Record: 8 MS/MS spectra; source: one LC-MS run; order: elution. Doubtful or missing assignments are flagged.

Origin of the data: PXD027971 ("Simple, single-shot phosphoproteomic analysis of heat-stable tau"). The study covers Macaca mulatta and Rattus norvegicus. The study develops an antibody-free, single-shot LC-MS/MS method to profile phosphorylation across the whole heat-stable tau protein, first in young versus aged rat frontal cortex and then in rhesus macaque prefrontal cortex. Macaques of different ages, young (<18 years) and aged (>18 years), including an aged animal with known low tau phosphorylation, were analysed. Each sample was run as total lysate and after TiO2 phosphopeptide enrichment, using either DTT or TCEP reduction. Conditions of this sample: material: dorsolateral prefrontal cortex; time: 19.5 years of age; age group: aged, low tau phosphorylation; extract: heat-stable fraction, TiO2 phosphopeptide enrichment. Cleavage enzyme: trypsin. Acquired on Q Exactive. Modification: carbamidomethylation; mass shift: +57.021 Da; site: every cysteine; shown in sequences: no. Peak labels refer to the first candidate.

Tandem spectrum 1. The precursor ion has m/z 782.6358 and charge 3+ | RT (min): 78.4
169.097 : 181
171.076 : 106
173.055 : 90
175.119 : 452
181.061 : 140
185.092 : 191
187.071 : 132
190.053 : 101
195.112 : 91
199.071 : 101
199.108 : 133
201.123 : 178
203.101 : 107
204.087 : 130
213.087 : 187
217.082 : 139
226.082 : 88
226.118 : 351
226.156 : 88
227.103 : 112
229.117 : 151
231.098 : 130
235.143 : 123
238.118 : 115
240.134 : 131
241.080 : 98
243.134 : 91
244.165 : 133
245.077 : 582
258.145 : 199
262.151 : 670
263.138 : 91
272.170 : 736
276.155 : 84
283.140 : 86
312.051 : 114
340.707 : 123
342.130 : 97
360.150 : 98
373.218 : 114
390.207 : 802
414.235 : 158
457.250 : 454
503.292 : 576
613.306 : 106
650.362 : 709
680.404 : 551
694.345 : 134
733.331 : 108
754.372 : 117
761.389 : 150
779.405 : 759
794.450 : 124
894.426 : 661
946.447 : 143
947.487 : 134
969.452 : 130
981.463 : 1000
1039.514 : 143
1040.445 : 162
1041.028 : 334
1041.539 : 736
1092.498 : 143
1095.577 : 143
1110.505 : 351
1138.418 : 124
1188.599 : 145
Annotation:
ion	m/z
y1	175.119
y2	262.151
y3	390.207
y4	503.292
y5	650.362
y6	779.405
y7	894.426
y8	981.463
y9	1110.505
b4	457.250
y6-H2O	761.389
y9-H2O	1092.498
b6-H3PO4	613.306
b11-H3PO4	1138.418
internal-GD	173.055
internal-GE	187.071
internal-ES-H2O	199.071
internal-ES	217.082
internal-DE	245.077
Rank 1: SRVNS[+79.9663]SGES[+79.9663]GDESDEFLQSR (confidence 45%); or SRVNSS[+79.9663]GES[+79.9663]GDESDEFLQSR (confidence 35%); or SRVNS[+79.9663]S[+79.9663]GESGDESDEFLQSR (confidence 15%)
The site of the modification is ambiguous.

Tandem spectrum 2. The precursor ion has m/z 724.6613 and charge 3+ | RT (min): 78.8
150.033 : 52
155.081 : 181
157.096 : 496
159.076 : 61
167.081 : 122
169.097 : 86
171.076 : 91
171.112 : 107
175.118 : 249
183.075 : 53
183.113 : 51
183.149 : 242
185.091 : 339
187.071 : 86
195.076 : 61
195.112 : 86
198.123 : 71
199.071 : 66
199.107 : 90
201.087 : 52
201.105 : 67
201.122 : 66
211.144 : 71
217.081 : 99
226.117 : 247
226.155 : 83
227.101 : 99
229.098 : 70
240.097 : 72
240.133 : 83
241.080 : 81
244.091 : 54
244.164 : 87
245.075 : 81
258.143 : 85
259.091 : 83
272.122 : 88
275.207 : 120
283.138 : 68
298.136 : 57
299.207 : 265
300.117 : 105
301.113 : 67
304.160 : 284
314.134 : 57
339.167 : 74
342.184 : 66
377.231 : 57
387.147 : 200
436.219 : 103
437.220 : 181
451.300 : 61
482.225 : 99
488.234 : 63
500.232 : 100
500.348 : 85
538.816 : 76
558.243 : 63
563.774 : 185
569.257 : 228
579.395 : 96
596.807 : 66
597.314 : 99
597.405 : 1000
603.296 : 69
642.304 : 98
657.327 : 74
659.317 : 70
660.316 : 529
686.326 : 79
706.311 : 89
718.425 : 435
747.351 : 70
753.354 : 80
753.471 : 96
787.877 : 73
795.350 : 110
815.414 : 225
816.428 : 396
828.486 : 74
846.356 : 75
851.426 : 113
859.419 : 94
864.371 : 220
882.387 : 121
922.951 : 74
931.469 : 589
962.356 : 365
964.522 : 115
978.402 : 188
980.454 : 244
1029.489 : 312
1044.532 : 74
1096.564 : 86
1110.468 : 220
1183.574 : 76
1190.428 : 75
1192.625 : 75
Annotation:
ion	m/z
y2	275.207
y4	500.348
y5	597.405
y5++	299.207
y7	851.426
y8	964.522
y10	1192.625
y10++	596.807
b2	185.091
b3	272.122
b4	387.147
b5	500.232
y7-H3PO4	753.471
y7-H3PO4++	377.231
y14-H3PO4++	787.877
b2-H2O	167.081
b5-H2O	482.225
b6-H3PO4	569.257
b8-H3PO4	795.350
b9-H3PO4	882.387
b9-H2O	962.356
b11-H3PO4	1110.468
b11-H2O	1190.428
a2	157.096
internal-PSD	300.117
internal-PES	314.134
internal-PML	342.184
internal-PPKK	451.300
Rank 1: SPSDLS[+79.9663]PESPMLSS[+79.9663]PPKKK (confidence 35%); or SPSDLSPES[+79.9663]PMLSS[+79.9663]PPKKK (confidence 35%); or SPSDLS[+79.9663]PESPMLS[+79.9663]SPPKKK (confidence 15%); or SPSDLSPES[+79.9663]PMLS[+79.9663]SPPKKK (confidence 15%)
The site of the modification is ambiguous.

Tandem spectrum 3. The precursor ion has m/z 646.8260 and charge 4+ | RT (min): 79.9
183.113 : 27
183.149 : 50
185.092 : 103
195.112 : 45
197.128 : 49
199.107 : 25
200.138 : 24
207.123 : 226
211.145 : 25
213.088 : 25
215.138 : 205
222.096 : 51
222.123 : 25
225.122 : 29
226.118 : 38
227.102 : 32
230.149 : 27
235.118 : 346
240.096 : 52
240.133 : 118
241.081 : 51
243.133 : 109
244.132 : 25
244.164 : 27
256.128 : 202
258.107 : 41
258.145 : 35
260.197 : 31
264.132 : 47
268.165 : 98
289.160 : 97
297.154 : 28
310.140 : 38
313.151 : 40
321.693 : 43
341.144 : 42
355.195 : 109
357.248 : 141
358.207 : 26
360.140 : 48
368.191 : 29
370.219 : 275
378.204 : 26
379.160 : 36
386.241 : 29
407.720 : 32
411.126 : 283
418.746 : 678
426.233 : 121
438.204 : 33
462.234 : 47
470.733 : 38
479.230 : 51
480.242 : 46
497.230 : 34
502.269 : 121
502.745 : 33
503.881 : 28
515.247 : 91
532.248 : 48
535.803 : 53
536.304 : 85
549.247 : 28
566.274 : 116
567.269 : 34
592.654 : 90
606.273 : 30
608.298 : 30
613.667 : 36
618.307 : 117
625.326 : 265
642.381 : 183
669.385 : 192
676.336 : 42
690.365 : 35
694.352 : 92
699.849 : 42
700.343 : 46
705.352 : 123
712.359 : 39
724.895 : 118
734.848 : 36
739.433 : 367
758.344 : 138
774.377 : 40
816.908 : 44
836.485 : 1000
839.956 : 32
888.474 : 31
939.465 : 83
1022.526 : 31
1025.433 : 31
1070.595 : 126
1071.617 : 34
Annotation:
ion	m/z
y2	260.197
y3	357.248
y6	642.381
y6++	321.693
y7	739.433
y7++	370.219
y8	836.485
y8++	418.746
y10	1070.595
y10++	535.803
y13++	669.385
b2	258.107
b4	515.247
y14-NH3++	724.895
b2-H2O	240.096
b2-NH3	241.081
b3-H2O	368.191
b3-NH3++	185.092
b4-H2O	497.230
b5-H2O	625.326
b6-H3PO4	712.359
a3	358.207
internal-PI-CO	183.149
internal-PP	195.112
internal-VP	197.128
internal-TP	199.107
internal-PH-CO	207.123
internal-PI	211.145
internal-PD	213.088
internal-QP	226.118
internal-KE-CO	230.149
internal-PH	235.118
internal-KE-H2O	240.133
internal-KE	258.145
internal-PAV	268.165
internal-QPA	297.154
internal-PPD	310.140
internal-PDQ	341.144
internal-KEK	386.241
internal-PPPST	480.242
internal-PDQPAV	608.298
Rank 1: EQKEKS[+79.9663]PPDQPAVPHPPPSTPIK (confidence 90%)

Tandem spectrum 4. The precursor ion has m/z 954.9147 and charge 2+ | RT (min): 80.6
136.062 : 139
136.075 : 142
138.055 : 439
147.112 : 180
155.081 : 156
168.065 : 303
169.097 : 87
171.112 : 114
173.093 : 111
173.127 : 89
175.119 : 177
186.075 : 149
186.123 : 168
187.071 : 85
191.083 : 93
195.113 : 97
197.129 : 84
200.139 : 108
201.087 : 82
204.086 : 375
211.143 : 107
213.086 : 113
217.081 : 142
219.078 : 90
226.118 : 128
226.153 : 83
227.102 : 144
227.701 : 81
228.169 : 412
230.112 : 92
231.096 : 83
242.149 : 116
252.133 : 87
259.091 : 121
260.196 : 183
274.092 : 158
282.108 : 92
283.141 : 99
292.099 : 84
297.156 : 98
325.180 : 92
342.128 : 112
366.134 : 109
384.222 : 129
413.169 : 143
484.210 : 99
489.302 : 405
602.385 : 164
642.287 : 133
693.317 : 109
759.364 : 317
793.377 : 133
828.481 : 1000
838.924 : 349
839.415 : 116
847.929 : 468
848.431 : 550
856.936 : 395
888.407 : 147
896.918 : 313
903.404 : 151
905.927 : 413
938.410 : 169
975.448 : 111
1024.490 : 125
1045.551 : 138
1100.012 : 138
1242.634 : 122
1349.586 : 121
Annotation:
ion	m/z
y1	147.112
y2	260.196
y4	489.302
y5	602.385
y7	828.481
b2	228.169
b2-NH3	211.143
b4-H3PO4	384.222
precursor-H3PO4++	905.927
Rank 1: KVSS[+79.9663]SSES[+79.9663]EPELTQLK (confidence 25%); or KVSSS[+79.9663]SES[+79.9663]EPELTQLK (confidence 15%); or KVS[+79.9663]SSSES[+79.9663]EPELTQLK (confidence 15%); or KVSS[+79.9663]SS[+79.9663]ESEPELTQLK (confidence 10%)
The site of the modification is ambiguous.

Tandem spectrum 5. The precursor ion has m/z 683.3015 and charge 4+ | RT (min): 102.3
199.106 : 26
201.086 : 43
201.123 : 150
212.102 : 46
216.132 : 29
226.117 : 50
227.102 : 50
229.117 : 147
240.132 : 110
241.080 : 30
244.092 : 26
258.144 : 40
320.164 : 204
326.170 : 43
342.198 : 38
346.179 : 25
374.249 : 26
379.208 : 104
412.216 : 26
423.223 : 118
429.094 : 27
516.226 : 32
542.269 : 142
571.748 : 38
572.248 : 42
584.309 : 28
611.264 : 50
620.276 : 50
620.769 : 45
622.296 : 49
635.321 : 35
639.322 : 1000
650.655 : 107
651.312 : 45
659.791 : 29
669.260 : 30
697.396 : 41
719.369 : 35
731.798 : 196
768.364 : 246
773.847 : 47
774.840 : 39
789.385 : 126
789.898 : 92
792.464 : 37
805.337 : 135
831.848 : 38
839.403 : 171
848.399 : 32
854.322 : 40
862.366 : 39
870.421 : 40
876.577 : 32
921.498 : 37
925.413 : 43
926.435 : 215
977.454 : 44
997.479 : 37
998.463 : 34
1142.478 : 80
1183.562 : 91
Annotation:
ion	m/z
y3	379.208
y4	542.269
y5	639.322
y5++	320.164
y6	768.364
y7	839.403
y8	926.435
y9	997.479
y15++	789.385
b2	258.144
b12++	669.260
b15++	831.848
y5-NH3	622.296
b2-H2O	240.132
b4-H2O	412.216
b11-H3PO4	1142.478
b11-H3PO4++	571.748
b12-H3PO4++	620.276
internal-EP-CO	199.106
internal-AE	201.086
internal-ID-CO	201.123
internal-EP	227.102
internal-ID	229.117
internal-PID	326.170
internal-PPID	423.223
b11-H3PO4++ M+1	572.248
Rank 1: EKTAACHTS[+79.9663]SSPPIDAASAEPYGFR (confidence 25%); or EKTAACHTSS[+79.9663]SPPIDAASAEPYGFR (confidence 20%); or EKTAACHTSSS[+79.9663]PPIDAASAEPYGFR (confidence 20%); or EKTAACHT[+79.9663]SSSPPIDAASAEPYGFR (confidence 15%)
The site of the modification is ambiguous.

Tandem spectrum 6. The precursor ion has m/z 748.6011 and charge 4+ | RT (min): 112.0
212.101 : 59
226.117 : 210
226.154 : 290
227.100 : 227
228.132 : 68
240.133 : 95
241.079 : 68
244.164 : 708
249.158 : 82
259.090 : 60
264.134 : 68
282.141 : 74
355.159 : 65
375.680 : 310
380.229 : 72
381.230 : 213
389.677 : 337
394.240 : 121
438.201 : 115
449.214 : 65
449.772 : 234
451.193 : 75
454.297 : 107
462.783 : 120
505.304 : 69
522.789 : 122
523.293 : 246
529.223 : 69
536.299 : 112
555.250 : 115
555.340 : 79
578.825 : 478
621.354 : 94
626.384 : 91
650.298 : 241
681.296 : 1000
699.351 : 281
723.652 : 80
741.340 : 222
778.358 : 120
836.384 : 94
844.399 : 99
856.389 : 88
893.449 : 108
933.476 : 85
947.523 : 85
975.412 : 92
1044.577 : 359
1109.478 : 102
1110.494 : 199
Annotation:
ion	m/z
y2	244.164
y4	454.297
y5	555.340
y6	626.384
y9	947.523
y10	1044.577
y10++	522.789
b3	449.214
y2-H2O	226.154
b5-H3PO4	681.296
b6-H3PO4	778.358
b6-H3PO4++	389.677
b7-H3PO4++	438.201
b9-H3PO4	1109.478
b9-H3PO4++	555.250
internal-PPS-H2O	264.134
internal-PPS	282.141
Rank 1: YREYS[+79.9663]PPYAPSHQQYPPSHATPLPK (confidence 90%)

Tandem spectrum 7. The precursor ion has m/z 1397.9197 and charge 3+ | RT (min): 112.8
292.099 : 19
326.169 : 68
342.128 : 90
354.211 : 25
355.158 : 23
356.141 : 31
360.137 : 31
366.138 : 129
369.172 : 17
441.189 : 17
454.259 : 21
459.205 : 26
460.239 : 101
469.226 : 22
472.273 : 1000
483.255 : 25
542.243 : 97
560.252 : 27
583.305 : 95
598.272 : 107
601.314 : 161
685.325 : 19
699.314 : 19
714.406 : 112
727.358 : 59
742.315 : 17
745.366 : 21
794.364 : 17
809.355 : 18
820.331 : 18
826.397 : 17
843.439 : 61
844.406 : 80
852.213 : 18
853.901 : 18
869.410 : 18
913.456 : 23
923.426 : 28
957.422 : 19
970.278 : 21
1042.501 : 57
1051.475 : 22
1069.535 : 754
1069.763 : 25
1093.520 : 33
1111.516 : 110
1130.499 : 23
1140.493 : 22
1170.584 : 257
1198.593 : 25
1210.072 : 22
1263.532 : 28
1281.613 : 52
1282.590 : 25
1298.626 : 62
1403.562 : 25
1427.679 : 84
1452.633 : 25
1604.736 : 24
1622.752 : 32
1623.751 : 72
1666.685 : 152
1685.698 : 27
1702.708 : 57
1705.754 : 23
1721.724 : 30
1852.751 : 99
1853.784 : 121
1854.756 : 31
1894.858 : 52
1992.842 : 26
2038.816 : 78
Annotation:
ion	m/z
y4	472.273
y5	601.314
y7	843.439
y9	1069.535
y10	1170.584
y12	1427.679
y13++	794.364
b3	360.137
b4	459.205
b5	560.252
b7	745.366
b9	913.456
b10	1042.501
y4-H2O	454.259
y5-H2O	583.305
y11-NH3	1281.613
b3-H2O	342.128
b5-H2O	542.243
b7-H2O	727.358
b11-H3PO4	1111.516
b13-H2O	1403.562
b14-H3PO4	1452.633
b16-H3PO4	1622.752
b16-H2O	1702.708
internal-EPV	326.169
internal-KGPA	354.211
internal-GPAE	355.158
internal-PEE	356.141
internal-PEEL	469.226
internal-PEELE	598.272
Rank 1: ETEVTKGPAES[+79.9663]PDEGITTT[+79.9663]EGEGECEQTPEELEPVEK (confidence 35%); or ETEVTKGPAES[+79.9663]PDEGITT[+79.9663]TEGEGECEQTPEELEPVEK (confidence 35%); or ETEVTKGPAES[+79.9663]PDEGIT[+79.9663]TTEGEGECEQTPEELEPVEK (confidence 25%)
The site of the modification is ambiguous.

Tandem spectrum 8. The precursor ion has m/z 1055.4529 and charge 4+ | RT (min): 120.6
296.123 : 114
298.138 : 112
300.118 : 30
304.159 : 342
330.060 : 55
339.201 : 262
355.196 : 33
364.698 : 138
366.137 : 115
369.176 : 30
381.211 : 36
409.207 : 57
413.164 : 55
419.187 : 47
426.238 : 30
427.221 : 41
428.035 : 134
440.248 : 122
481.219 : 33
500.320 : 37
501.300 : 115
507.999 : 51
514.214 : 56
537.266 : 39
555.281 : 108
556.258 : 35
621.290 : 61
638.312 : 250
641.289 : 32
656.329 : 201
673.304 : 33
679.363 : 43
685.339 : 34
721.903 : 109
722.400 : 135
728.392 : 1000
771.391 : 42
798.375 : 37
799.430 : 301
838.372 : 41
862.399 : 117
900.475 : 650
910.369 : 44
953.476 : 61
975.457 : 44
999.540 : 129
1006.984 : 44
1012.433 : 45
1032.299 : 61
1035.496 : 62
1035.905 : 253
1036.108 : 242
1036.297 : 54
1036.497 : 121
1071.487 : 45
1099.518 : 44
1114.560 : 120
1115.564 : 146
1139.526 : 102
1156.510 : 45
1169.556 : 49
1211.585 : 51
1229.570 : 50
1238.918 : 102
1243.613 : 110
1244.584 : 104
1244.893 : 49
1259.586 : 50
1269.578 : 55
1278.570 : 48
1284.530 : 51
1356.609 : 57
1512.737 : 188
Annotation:
ion	m/z
y2	304.159
y3	419.187
y6	728.392
y6++	364.698
y7	799.430
y8	900.475
y9	999.540
y10	1114.560
y11	1243.613
y14	1512.737
y24++	1278.570
b4	427.221
b5	555.281
b6	656.329
b9	953.476
y15-H2O++	838.372
y24-H3PO4++	1229.570
y24-H2O++	1269.578
b3-H2O	296.123
b4-H2O	409.207
b5-H2O	537.266
b6-H2O	638.312
internal-PAE	298.138
internal-PLQ	339.201
internal-PAED	413.164
internal-PLQT	440.248
internal-PTAED	514.214
y10 M+1	1115.564
Rank 1: ESPLQTPAEDGS[+79.9663]EELGSETSDAKST[+79.9663]PTAEDVTAPLVDER (confidence 20%); or ESPLQTPAEDGS[+79.9663]EELGSETSDAKS[+79.9663]TPTAEDVTAPLVDER (confidence 10%); or ESPLQTPAEDGS[+79.9663]EELGSETS[+79.9663]DAKSTPTAEDVTAPLVDER (confidence 10%); or ESPLQTPAEDGS[+79.9663]EELGS[+79.9663]ETSDAKSTPTAEDVTAPLVDER (confidence 10%)
The site of the modification is ambiguous.